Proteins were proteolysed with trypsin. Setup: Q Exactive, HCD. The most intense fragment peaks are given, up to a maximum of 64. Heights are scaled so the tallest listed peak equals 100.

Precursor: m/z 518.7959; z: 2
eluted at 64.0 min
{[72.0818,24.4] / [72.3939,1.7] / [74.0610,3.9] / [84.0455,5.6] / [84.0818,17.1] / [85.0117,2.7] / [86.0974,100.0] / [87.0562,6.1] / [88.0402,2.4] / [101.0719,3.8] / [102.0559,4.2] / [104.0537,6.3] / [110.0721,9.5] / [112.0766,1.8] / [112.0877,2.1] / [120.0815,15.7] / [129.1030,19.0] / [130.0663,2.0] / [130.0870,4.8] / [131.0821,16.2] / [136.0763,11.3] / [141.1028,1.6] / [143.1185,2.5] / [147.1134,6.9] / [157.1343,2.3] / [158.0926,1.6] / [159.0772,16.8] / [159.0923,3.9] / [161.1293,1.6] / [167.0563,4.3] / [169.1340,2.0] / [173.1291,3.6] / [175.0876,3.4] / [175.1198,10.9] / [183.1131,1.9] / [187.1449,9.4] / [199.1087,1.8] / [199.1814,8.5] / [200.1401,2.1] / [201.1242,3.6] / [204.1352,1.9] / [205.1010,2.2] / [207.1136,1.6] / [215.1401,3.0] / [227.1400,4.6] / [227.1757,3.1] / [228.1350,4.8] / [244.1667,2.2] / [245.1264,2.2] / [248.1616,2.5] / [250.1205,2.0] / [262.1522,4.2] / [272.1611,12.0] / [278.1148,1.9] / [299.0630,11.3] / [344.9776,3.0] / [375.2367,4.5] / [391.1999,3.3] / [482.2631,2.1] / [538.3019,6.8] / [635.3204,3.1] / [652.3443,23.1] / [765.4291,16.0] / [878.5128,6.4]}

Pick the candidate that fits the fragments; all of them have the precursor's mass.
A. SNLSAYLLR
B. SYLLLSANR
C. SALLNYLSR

Answer: C

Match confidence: 0.99
Ion assignments: 86.0974 (Imm-L/I) | 87.0562 (Imm-N) | 112.0877 (Imm-R-NH3) | 131.0821 (a2) | 136.0763 (Imm-Y) | 158.0926 (y1-NH3) | 159.0772 (b2) | 173.1291 (int LS-CO) | 175.1198 (y1) | 183.1131 (int LS-H2O) | 199.1814 (int LL-CO) | 200.1401 (int LN-CO) | 201.1242 (int LS) | 227.1757 (int LL) | 228.1350 (int LN) | 244.1667 (a3) | 245.1264 (y2-NH3) | 250.1205 (int NY-CO) | 262.1522 (y2) | 272.1611 (b3) | 278.1148 (int NY) | 375.2367 (y3) | 391.1999 (int LNY) | 482.2631 (b5-NH3) | 538.3019 (y4) | 635.3204 (y5-NH3) | 652.3443 (y5) | 765.4291 (y6) | 878.5128 (y7)